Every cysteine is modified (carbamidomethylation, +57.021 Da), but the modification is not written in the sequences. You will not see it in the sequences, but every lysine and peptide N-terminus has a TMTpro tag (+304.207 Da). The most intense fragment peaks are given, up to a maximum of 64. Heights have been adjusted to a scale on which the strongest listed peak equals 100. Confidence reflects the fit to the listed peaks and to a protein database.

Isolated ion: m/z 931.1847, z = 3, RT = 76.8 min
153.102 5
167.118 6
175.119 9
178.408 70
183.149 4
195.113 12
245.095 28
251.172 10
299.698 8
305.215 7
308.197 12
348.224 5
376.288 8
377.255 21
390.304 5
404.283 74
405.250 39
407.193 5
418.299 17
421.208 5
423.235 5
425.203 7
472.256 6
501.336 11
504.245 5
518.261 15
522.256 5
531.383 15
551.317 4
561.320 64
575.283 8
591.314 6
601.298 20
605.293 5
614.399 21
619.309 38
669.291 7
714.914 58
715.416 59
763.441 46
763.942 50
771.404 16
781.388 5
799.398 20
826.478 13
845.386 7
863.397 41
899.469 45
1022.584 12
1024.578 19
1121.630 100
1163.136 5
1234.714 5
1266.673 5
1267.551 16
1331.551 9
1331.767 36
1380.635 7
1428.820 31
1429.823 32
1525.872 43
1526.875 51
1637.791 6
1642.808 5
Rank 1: VPPPPETPM[Oxidation]PPPLPPTPDQVIVR (very high, 99%)
PTMs: oxidation on M9
Theoretical neutral mass: 2790.5315 Da
Precursor mass error: +0.3 ppm
Share of listed intensity explained: 69%
Bonds covered: 12 of 22
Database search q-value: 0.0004
Protein's organism: Homo sapiens
Measured neutral mass: 2790.532 Da
Stretches of unproven order: P3-T7, P8-M9, P15-T16, P17-D18, Q19-V22
Identified fragments: {"1121.630": "y10", "404.283": "b1", "561.320": "y10++", "715.416": "y13++ M+1", "714.914": "y13++", "1526.875": "y14 M+1", "763.942": "y14++ M+1", "763.441": "y14++", "1525.872": "y14", "405.250": "PPPL internal", "619.309": "PPPPET internal", "1331.767": "y12", "1429.823": "y13 M+1", "1428.820": "y13", "245.095": "PM[Oxidation] internal", "614.399": "y5", "1024.578": "y9", "518.261": "PPPPE internal", "826.478": "y7", "195.113": "PP internal", "1022.584": "b7", "308.197": "PPL internal", "501.336": "b2", "175.119": "y1", "376.288": "a1", "669.291": "PPETPM[Oxidation] internal", "305.215": "tag ion", "425.203": "PPET internal", "167.118": "PP-CO internal", "421.208": "PPPE internal", "1234.714": "y11", "522.256": "PPPET internal", "1266.673": "b9"}

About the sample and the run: The sample is from Homo sapiens. The sample: strain: HCT116; material: cell lysate; extract: soluble fraction after 48-58 °C heat gradient; multiplexed treatments: water control, O-acetyl-ADP-ribose, ADP-ribose, nicotinamide, NAD, AMP (1 mM each). Digestion enzyme: trypsin. Acquisition: HCD on Orbitrap Fusion Lumos.